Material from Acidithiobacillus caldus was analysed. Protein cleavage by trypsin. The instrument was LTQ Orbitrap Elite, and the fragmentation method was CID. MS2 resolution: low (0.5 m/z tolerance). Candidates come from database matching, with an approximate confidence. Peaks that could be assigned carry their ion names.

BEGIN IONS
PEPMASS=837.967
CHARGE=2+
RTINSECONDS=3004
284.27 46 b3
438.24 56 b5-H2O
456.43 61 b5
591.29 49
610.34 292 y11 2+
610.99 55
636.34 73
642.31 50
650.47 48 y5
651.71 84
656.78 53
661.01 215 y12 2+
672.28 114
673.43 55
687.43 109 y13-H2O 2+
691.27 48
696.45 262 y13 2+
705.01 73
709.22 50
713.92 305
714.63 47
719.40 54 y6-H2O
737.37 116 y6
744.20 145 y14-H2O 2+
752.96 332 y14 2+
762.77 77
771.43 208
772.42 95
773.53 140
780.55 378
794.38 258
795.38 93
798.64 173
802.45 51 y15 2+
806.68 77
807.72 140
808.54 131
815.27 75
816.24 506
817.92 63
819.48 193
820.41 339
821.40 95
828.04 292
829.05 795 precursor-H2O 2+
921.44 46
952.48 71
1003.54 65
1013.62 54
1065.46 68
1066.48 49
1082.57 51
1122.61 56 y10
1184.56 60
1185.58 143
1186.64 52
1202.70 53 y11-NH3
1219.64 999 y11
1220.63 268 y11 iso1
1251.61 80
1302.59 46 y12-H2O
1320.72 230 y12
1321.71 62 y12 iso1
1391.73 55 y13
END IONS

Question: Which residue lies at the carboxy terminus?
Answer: That is lysine (K).

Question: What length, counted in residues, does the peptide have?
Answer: The peptide is 16 residues long.

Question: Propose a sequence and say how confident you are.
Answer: AVLATPSNLASFAERK (99%)